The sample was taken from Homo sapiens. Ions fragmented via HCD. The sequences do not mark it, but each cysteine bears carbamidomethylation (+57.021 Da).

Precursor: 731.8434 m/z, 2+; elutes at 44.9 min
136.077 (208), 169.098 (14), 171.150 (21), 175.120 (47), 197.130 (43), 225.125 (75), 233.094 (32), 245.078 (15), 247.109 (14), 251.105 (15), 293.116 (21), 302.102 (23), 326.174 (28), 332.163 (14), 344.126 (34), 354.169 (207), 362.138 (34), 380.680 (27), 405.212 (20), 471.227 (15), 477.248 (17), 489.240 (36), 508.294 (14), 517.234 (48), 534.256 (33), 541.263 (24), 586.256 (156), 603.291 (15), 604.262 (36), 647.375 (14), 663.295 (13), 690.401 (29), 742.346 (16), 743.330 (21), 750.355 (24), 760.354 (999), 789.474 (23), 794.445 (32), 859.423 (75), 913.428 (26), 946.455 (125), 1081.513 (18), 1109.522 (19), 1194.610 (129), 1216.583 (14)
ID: (-17.03)-QLEYSVPEETER (99%)
Monoisotopic mass: 1461.6624 Da
Share of listed intensity explained: 80%
Cleavages seen: 9 of 11
Source protein: Protocadherin alpha-C1 (PCDHAC1, Q9H158)
Position in protein: 21-32
Residues whose order the peaks leave open: Q1-L2, T10-E11
Labelled peaks: 136.077 is imm. Y, 175.120 is y1, 197.130 is a2, 225.125 is b2, 233.094 is int(YS-H2O), 251.105 is int(YS), 293.116 is int(EY), 326.174 is a3, 354.169 is b3, 380.680 is y6++, 405.212 is y3, 489.240 is a4, 517.234 is b4, 534.256 is y4, 586.256 is b5-H2O, 604.262 is b5, 663.295 is y5, 742.346 is y6-H2O, 743.330 is y6-NH3, 760.354 is y6, 859.423 is y7, 946.455 is y8, 1109.522 is y9